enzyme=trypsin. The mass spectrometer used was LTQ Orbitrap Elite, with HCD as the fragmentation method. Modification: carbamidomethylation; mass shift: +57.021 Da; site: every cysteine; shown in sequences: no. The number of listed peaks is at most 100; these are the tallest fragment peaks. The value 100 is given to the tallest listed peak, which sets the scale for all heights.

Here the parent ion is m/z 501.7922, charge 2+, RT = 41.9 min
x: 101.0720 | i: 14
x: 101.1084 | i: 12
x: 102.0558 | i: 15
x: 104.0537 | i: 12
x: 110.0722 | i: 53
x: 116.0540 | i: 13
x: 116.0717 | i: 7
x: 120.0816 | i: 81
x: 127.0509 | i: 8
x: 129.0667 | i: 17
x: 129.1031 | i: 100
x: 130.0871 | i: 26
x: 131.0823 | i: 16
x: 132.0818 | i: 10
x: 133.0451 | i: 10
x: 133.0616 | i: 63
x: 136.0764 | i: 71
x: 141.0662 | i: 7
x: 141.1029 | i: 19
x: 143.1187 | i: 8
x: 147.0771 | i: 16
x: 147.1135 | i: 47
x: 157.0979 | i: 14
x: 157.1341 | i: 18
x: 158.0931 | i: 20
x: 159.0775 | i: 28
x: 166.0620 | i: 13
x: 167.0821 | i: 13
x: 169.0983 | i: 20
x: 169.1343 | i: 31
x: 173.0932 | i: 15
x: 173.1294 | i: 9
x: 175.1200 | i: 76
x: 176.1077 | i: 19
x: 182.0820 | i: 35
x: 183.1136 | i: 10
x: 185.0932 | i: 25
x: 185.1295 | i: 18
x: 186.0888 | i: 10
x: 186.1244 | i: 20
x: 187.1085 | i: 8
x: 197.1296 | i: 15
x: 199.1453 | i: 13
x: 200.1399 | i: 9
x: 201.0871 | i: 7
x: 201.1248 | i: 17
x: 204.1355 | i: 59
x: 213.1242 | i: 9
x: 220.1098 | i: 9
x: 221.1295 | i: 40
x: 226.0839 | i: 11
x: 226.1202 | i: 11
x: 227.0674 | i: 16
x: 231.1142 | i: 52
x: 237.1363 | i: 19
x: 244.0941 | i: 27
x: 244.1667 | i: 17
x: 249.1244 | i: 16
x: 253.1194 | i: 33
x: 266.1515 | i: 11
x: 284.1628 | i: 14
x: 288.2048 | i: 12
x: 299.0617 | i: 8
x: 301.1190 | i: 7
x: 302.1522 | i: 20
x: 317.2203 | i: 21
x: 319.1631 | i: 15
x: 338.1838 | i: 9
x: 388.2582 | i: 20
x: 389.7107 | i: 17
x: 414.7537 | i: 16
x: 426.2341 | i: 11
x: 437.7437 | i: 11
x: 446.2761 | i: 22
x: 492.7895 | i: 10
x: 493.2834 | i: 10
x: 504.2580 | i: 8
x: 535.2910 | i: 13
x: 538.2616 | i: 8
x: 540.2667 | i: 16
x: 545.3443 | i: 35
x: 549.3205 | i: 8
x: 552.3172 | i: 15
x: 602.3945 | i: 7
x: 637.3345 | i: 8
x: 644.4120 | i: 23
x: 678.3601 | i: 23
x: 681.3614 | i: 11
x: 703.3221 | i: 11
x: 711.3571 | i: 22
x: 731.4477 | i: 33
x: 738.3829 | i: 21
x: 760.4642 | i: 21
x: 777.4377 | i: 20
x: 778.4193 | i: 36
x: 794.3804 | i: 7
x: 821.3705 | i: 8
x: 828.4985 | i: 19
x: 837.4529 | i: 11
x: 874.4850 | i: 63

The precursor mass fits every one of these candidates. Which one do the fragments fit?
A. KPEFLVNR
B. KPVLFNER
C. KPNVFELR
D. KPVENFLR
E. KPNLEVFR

Option: D; peptide: KPVENFLR. Tally of matched b and y ions: 4 for A, 5 for B, 5 for C, 7 for D and 4 for E.

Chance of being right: 99%
Assigned peaks: 101.1084 -> a1 | 102.0558 -> immonium E | 120.0816 -> immonium F | 158.0931 -> y1-NH3 | 175.1200 -> y1 | 288.2048 -> y2 | 437.7437 -> y7++ | 492.7895 -> prec-H2O++ | 493.2834 -> prec-NH3++ | 549.3205 -> y4 | 678.3601 -> y5 | 777.4377 -> y6 | 874.4850 -> y7